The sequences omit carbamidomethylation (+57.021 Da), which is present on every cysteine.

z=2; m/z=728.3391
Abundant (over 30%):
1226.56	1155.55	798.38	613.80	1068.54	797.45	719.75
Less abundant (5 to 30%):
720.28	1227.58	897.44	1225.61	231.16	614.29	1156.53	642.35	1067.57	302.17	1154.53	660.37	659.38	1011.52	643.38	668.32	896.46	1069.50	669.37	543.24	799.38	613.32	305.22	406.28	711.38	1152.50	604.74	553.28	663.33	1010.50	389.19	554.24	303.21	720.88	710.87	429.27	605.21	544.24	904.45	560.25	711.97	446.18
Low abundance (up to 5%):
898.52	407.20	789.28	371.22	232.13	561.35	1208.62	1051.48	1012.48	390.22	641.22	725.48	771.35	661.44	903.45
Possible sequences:
#1 MVASGNVEDFTSAK - 99%
Formula: C61H98N16O23S
Precursor mass error: -5.1 ppm
Intensity explained: 33%
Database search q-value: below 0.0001
What each peak is: 231.16 is b2 | 302.17 is b3 | 305.22 is y3 | 371.22 is b4-H2O | 389.19 is b4 | 406.28 is y4 | 446.18 is b5 | 543.24 is b6-NH3 | 553.28 is y5 | 560.25 is b6 | 613.32 is y12(2+) | 642.35 is b7-NH3 | 659.38 is b7 | 668.32 is y6 | 719.75 is parent-H2O(2+) | 771.35 is b8-NH3 | 797.45 is y7 | 896.46 is y8 | 903.45 is b9 | 1010.50 is y9 | 1067.57 is y10 | 1154.53 is y11 | 1208.62 is y12-NH3 | 1225.61 is y12

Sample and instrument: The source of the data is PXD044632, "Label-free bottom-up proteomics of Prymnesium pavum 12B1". Sampled organism(s): Prymnesium parvum. Recorded for this sample: strain: 12B1; material: lyophilized cell pellet; extract: tryptic peptides (urea/SDS lysate). enzyme=trypsin. Mass spectrometer Orbitrap Fusion, fragmentation CID. Fragment masses are of low resolution, good to about 0.5 m/z.